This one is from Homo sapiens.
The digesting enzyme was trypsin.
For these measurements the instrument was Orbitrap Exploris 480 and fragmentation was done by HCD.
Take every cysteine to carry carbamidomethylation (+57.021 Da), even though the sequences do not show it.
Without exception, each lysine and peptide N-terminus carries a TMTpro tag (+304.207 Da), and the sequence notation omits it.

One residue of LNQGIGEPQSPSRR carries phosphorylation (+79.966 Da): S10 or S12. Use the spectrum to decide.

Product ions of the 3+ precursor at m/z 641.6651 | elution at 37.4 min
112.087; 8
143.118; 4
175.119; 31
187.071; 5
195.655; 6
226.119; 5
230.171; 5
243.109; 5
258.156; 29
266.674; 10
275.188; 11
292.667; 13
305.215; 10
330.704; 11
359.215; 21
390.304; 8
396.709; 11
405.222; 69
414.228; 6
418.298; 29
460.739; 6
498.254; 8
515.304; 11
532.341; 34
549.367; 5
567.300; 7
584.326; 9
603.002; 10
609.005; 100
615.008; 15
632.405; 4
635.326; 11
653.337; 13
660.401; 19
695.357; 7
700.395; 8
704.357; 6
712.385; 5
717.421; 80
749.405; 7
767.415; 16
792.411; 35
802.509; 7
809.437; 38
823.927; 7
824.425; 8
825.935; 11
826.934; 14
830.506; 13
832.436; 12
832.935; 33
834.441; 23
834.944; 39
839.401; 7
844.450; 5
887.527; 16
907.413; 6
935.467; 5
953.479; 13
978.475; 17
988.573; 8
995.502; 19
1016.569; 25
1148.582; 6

y4^2 at 258.156 and y4 at 515.304: consistent with S10, not with S12. The position is S10, as in LNQGIGEPQS[+79.9663]PSRR.

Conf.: secure, 98%
Marked peaks: 175.119 y1; 515.304 y4; 258.156 y4^2; 907.413 y7; 418.298 b1; 532.341 b2; 660.401 b3; 717.421 b4; 830.506 b5; 887.527 b6; 1016.569 b7; 584.326 y5-98; 292.667 y5-98^2; 712.385 y6-98; 809.437 y7-98; 405.222 y7-98^2; 995.502 y9-98; 498.254 y9-98^2; 704.357 y13-98^2; 700.395 b4-17; 390.304 a1; 632.405 a3; 802.509 a5; 988.573 a7; 609.005 precursor-98^3; 187.071 GE internal; 226.119 PQ internal; 243.109 NQ internal; 112.087 imm. R-17; 305.215 whole tag